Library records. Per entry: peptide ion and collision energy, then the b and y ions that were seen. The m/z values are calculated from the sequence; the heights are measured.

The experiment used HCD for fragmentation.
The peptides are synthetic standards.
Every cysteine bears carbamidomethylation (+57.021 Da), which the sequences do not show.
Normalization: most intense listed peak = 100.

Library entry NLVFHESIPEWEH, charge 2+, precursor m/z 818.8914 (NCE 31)
156.077	100	y1
228.134	45	b2
285.119	17	y2
327.203	40	b3
449.209	5	y7^2+
471.199	18	y3
474.271	4	b4
582.259	19	y9^2+
600.241	4	y4
611.330	11	b5
655.794	9	y10^2+
697.294	72	y5
705.328	5	y11^2+
740.373	15	b6
761.870	2	y12^2+
810.378	16	y6
827.405	13	b7
897.410	10	y7
940.489	18	b8
1026.453	12	y8
1163.512	11	y9
1166.584	7	b10
1310.580	9	y10
1352.663	2	b11
1409.648	2	y11
1481.706	4	b12

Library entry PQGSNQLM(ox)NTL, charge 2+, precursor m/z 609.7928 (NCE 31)
132.102	49	y1
226.119	61	b2
233.150	43	y2
484.215	38	b5
612.274	100	b6
725.358	63	b7
872.393	43	b8
986.436	26	b9

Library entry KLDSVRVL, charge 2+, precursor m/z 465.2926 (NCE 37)
231.170	1	y2
242.186	3	b2
357.213	2	b3
387.271	3	y3
486.340	4	y4
573.372	54	y5
688.399	100	y6
801.483	84	y7

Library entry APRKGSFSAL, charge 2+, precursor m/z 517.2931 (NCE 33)
132.102	62	y1
169.097	13	b2
203.139	51	y2
290.171	8	y3
299.177	7	b6^2+
325.198	6	b3
372.711	17	b7^2+
416.227	67	b8^2+
437.239	19	y4
451.746	100	b9^2+
453.293	9	b4
481.775	17	y9^2+
510.315	8	b5
597.347	28	b6
744.415	55	b7
831.447	43	b8
902.484	44	b9
962.542	7	y9

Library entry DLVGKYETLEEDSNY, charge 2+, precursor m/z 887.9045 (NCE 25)
182.081	7	y1
229.118	100	b2
296.124	44	y2
328.187	33	b3
383.156	19	y3
385.208	7	b4
498.183	11	y4
513.303	11	b5
627.226	11	y5
676.366	11	b6
740.346	11	b13^2+
756.268	15	y6
773.849	15	y13^2+
805.409	41	b7
830.391	19	y14^2+
906.457	19	b8
1019.541	44	b9
1148.583	37	b10
1277.626	19	b11
1392.653	19	b12
1447.622	11	y12

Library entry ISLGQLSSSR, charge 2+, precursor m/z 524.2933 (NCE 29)
175.119	3	y1
201.123	33	b2
262.151	2	y2
314.207	1	b3
339.182	4	y6^2+
349.183	8	y3
367.693	1	y7^2+
371.229	3	b4
424.235	13	y8^2+
436.215	37	y4
467.751	4	y9^2+
499.287	5	b5
549.299	38	y5
612.372	1	b6
677.358	20	y6
734.379	100	y7
847.463	56	y8
934.495	60	y9

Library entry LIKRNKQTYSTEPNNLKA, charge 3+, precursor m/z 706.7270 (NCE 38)
218.150	100	y2
441.288	43	b7^2+
491.811	30	b8^2+
511.371	17	b4
573.343	40	b9^2+
616.859	17	b10^2+
625.414	23	b5
656.373	90	y6
667.383	17	b11^2+
731.904	87	b12^2+
753.509	27	b6
837.452	37	b14^2+
881.568	20	b7
886.463	33	y8
894.474	20	b15^2+
973.495	20	y9
1145.679	17	b9
1462.801	30	b12